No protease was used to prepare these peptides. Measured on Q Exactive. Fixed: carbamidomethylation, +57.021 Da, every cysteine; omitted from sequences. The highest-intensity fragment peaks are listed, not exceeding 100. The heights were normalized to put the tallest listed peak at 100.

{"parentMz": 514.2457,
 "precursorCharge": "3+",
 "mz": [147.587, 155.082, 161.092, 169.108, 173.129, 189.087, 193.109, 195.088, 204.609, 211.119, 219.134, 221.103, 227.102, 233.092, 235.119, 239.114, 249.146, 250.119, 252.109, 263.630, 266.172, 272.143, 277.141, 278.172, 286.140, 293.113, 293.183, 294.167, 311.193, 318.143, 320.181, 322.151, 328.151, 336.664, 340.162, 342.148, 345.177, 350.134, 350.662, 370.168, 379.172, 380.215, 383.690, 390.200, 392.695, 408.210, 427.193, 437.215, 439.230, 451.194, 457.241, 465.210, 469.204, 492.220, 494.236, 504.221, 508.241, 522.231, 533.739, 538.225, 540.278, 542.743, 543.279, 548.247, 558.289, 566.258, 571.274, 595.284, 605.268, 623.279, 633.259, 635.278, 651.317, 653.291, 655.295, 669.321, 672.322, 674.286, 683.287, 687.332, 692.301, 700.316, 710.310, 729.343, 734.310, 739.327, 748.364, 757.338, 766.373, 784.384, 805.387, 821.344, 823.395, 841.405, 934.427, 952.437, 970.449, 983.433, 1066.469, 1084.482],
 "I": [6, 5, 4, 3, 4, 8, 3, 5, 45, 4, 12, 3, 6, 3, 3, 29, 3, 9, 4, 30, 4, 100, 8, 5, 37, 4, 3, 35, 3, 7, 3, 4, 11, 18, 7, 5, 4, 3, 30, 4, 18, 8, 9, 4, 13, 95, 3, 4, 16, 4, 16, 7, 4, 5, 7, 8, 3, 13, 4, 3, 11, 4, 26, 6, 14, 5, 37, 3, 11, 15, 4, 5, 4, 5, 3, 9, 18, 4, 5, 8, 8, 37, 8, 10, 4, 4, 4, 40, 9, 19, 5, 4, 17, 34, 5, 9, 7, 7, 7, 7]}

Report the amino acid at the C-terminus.
L/I, leucine or isoleucine.

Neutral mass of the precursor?
Subtract 1.00728 from the m/z and multiply the result by 3: 1539.715 Da.

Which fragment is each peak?
147.587 [b2^2+] | 155.082 [GP internal] | 161.092 [TS-28 internal] | 189.087 [TS internal] | 204.609 [b3^2+] | 211.119 [TH-28 internal] | 219.134 [y2] | 221.103 [TH-18 internal] | 227.102 [PE internal] | 239.114 [TH internal] | 252.109 [HN internal] | 266.172 [a2] | 277.141 [b2-17] | 286.140 [b4^2+] | 293.113 [YE internal] | 294.167 [b2] | 320.181 [y3] | 322.151 [THT-18 internal] | 328.151 [PET internal] | 340.162 [THT internal] | 342.148 [b5-17^2+] | 350.134 [YEG internal] | 350.662 [b5^2+] | 370.168 [b6-18^2+] | 379.172 [b6^2+] | 380.215 [a3] | 383.690 [y7-18^2+] | 390.200 [b3-18] | 392.695 [y7^2+] | 408.210 [b3] | 427.193 [THTS internal] | 439.230 [y4-18] | 457.241 [y4] | 465.210 [PETH internal] | 469.204 [ETHT internal] | 492.220 [b8^2+] | 508.241 [precursor-18^3+] | 533.739 [b9-18^2+] | 540.278 [y5-18] | 542.743 [b9^2+] | 543.279 [a4] | 558.289 [y5] | 566.258 [PETHT internal] | 571.274 [b4] | 653.291 [b11-17^2+] | 669.321 [y6-18] | 672.322 [a5] | 683.287 [b5-17] | 687.332 [y6] | 700.316 [b5] | 729.343 [a6] | 739.327 [b6-18] | 757.338 [b6] | 766.373 [y7-18] | 784.384 [y7] | 823.395 [y8-18] | 841.405 [y8] | 952.437 [y9-18] | 970.449 [y9] | 983.433 [b8] | 1066.469 [b9-18] | 1084.482 [b9]

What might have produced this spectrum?
1. RHNYEGPETHTSL 99%

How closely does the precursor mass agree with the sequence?
m/z (calc) = 514.2428; error = +5.6 ppm.

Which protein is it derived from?
H-2 class II histocompatibility antigen, A beta chain (H2-Ab1, P14483, Mus musculus), residues 107 to 119; it is shared, with other genes numbering 6.

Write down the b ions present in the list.
b2, b3, b4, b5, b6, b8 and b9.